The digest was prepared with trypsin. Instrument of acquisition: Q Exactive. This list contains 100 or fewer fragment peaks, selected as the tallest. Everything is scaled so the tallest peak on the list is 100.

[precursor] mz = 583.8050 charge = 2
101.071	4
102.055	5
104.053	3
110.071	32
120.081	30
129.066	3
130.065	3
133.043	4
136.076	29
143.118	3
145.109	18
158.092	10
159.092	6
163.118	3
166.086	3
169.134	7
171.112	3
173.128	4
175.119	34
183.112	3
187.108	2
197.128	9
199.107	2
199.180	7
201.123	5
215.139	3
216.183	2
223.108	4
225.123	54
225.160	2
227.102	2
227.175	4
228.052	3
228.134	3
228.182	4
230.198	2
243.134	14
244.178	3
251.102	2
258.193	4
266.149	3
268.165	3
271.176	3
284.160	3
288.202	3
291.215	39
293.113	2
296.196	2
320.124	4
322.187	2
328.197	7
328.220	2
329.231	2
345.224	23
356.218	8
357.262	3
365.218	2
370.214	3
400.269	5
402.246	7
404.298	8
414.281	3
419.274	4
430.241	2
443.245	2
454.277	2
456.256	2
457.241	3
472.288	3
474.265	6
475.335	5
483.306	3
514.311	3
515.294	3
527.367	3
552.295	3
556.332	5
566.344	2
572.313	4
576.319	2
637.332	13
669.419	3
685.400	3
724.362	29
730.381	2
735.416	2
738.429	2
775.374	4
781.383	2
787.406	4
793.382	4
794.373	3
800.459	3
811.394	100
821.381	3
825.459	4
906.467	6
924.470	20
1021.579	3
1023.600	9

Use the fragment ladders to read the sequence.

In neutral form, the 2+ precursor at m/z 583.8050 has a mass of 1165.595 Da.

The y series goes from the C-terminus, and its starting value is water plus a proton (19.018):
y1 175.119: +156.101 = R
y2 288.202: +113.083 = L/I
y3 345.224: +57.022 = G
y4 474.265: +129.041 = E
y5 637.332: +163.067 = Y
y6 724.362: +87.030 = S
y7 811.394: +87.032 = S
y8 924.470: +113.076 = L/I
Interval from the last y ion to the full peptide (MH+): 242.13 = maybe E + L/I; order not shown

Reading from the N-terminal end, the b series starts at a proton (1.007):
b2 243.134: +242.127 = maybe E + L/I; order not shown
b3 356.218: +113.084 = L/I
b4 443.245: +87.027 = S

That gives <242.127>LSSYEGLR; these steps do not settle the rest. I and L are not distinguished.

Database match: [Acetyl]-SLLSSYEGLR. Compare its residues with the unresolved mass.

[Acetyl]-SL accounts for the 242.127 gap (calc. 242.127).
Total: 1165.598 Da calculated, 1165.595 Da from the precursor.

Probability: 0.99
What each peak is:
y1 175.119
y2 288.202
y3 345.224
y4 474.265
y5 637.332
y6 724.362
y7 811.394
y8 924.470
b2 243.134
b3 356.218
b4 443.245
y1-NH3 158.092
y2-NH3 271.176
y3-NH3 328.197
y4-H2O 456.256
y4-NH3 457.241
y7-H2O 793.382
y7-NH3 794.373
y8-H2O 906.467
b2-H2O 225.123
a1 102.055
a2 215.139
a3 328.220
GL-CO internal 143.118
GL internal 171.112
LS-CO internal 173.128
LS-H2O internal 183.112
LL-CO internal 199.180
LS internal 201.123
SY-CO internal 223.108
LL internal 227.175
SY internal 251.102
YE internal 293.113
imm. Y 136.076